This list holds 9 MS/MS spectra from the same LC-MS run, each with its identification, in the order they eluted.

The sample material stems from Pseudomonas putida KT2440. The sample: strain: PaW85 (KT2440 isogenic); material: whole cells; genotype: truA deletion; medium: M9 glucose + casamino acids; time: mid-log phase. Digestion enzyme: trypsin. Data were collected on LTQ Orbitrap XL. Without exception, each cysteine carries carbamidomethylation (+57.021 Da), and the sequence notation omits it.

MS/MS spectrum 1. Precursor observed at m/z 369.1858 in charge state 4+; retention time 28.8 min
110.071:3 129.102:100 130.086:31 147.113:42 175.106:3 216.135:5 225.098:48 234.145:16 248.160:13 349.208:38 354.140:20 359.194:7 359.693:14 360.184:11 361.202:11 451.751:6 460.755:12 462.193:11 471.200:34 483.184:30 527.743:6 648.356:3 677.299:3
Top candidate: SHEEAGSKDLATTK, 99%
Formula: C60H100N18O25 | Theoretical neutral mass: 1472.7107 Da | Precursor neutral mass: 1472.714 Da
Assignments:
110.07 → imm H
129.10 → y1-H2O
130.09 → y1-NH3
147.11 → y1
175.11 → y3 2+
216.14 → internal SK
225.10 → b2
248.16 → y2
349.21 → y3
354.14 → b3
451.75 → y9-H2O 2+
460.76 → y9 2+
462.19 → b9-H2O 2+
471.20 → b9 2+
483.18 → b4
527.74 → b10 2+
648.36 → y6

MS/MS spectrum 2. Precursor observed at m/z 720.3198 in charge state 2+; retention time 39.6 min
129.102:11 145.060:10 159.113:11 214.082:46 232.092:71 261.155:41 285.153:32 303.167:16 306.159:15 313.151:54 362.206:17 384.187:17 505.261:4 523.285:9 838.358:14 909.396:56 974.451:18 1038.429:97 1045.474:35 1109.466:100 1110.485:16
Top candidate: SGSVAEADM[Oxidation]ATQEK, 99%
Formula: C56H94N16O26S | Theoretical neutral mass: 1438.6246 Da | Precursor neutral mass: 1438.625 Da
Assignments:
129.10 → y1-H2O
145.06 → b2
214.08 → b3-H2O
232.09 → b3
313.15 → b4-H2O
384.19 → b5-H2O
505.26 → y4
838.36 → y7
909.40 → y8
1038.43 → y9
1045.47 → y10-CH4SO
1109.47 → y10

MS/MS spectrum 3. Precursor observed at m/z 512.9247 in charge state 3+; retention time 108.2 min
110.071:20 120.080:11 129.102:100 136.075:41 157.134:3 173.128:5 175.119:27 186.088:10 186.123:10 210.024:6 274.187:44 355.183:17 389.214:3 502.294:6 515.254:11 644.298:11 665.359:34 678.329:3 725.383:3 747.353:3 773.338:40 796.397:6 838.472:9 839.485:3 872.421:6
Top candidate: RVGSDEEVYLDVR, 99%
Formula: C65H105N19O24 | Theoretical neutral mass: 1535.7580 Da | Precursor neutral mass: 1535.752 Da
Assignments:
120.08 → b2-NH3 2+
136.08 → imm Y
175.12 → y1
274.19 → y2
389.21 → y3
502.29 → y4
515.25 → b5
644.30 → b6
665.36 → y5
773.34 → b7

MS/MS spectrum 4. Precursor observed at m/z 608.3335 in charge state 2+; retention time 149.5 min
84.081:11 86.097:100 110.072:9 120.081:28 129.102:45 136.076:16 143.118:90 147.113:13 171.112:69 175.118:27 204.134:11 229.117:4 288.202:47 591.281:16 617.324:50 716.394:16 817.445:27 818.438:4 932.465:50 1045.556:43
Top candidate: AVLDTVAELER, 99%
Formula: C52H90N14O19 | Theoretical neutral mass: 1214.6507 Da | Precursor neutral mass: 1214.652 Da
Assignments:
86.10 → imm L/I
143.12 → a2
171.11 → b2
175.12 → y1
229.12 → internal LD
617.32 → y5
716.39 → y6
817.45 → y7
932.47 → y8
1045.56 → y9

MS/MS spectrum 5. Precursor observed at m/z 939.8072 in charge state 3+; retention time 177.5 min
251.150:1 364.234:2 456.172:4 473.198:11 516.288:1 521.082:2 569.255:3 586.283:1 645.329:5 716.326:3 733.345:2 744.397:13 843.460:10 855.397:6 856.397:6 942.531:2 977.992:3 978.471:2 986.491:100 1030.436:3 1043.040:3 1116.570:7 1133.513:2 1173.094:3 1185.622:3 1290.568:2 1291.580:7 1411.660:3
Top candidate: TADNAIFIPPYKADDQDVVVELNNR, 90%
Formula: C124H193N33O42 | Theoretical neutral mass: 2816.3981 Da | Precursor neutral mass: 2816.400 Da
Assignments:
456.17 → b5-NH3
473.20 → b5
516.29 → y4
569.26 → b6-NH3
586.28 → b6
645.33 → y5
716.33 → b7-NH3
733.35 → b7
744.40 → y6
843.46 → y7
942.53 → y8
986.49 → y17 2+
1043.04 → y18 2+
1116.57 → y19 2+
1173.09 → y20 2+
1185.62 → y10

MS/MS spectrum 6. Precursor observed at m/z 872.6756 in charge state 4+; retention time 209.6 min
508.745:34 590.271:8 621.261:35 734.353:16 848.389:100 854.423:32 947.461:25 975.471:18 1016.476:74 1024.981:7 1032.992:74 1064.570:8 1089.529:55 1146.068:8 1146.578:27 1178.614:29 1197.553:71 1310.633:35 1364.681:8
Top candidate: RGEYDLNVSYLIDNQSGQAWNGNMFAQLKR, 90%
Formula: C152H231N45O48S | Theoretical neutral mass: 3486.6739 Da | Precursor neutral mass: 3486.673 Da
Assignments:
508.75 → b9-H2O 2+
590.27 → b10-H2O 2+
621.26 → b5
734.35 → b6
848.39 → b7
854.42 → y15 2+
947.46 → b8
975.47 → y17 2+
1016.48 → b9-H2O
1032.99 → y18 2+
1064.57 → y9
1089.53 → y19 2+
1146.07 → y20 2+
1178.61 → y10
1197.55 → b10
1310.63 → b11
1364.68 → y11

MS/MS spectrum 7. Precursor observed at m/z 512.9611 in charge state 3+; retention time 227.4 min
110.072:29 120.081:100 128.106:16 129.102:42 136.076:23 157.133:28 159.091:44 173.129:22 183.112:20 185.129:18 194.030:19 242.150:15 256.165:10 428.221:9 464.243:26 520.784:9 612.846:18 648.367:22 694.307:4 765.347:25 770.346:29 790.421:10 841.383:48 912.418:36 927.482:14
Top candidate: GALAAIIHQLM[Oxidation]GGLR, 90%
Formula: C67H117N21O18S | Theoretical neutral mass: 1535.8606 Da | Precursor neutral mass: 1535.861 Da
Assignments:
110.07 → imm H
242.15 → b3
256.17 → internal ALA
464.24 → y8 2+
520.78 → y9 2+
612.85 → y11 2+
648.37 → y12 2+
790.42 → y7
927.48 → y8

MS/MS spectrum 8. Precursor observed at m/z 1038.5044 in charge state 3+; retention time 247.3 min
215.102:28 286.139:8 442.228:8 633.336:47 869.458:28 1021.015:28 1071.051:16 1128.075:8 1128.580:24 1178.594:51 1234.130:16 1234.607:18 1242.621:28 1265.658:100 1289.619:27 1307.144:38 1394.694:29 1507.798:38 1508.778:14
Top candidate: VDASQEQTDVESFAVLEPLADGFRNFTK, 90%
Formula: C137H209N35O48 | Theoretical neutral mass: 3112.4989 Da | Precursor neutral mass: 3112.491 Da
Assignments:
215.10 → b2
286.14 → b3
633.34 → y11 2+
869.46 → y7
1021.02 → y18 2+
1128.08 → y20 2+
1178.59 → y21 2+
1234.13 → y22-NH3 2+
1242.62 → y22 2+
1265.66 → y11
1307.14 → y23 2+
1394.69 → y12
1507.80 → y13

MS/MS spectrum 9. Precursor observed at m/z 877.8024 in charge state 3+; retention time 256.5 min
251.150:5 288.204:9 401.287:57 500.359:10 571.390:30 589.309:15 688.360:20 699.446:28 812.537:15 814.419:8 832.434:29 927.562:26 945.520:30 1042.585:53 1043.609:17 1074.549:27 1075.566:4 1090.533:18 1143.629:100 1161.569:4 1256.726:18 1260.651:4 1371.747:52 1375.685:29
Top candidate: FRGLDVGSIESVDLTDDLQAVLLR, 99%
Formula: C115H191N31O39 | Theoretical neutral mass: 2630.3915 Da | Precursor neutral mass: 2630.385 Da
Assignments:
288.20 → y2
401.29 → y3
500.36 → y4
571.39 → y5
589.31 → b5
699.45 → y6
812.54 → y7
814.42 → b8-H2O
832.43 → b8
927.56 → y8
945.52 → b9
1042.59 → y9
1074.55 → b10
1143.63 → y10
1161.57 → b11
1256.73 → y11
1260.65 → b12
1371.75 → y12
1375.69 → b13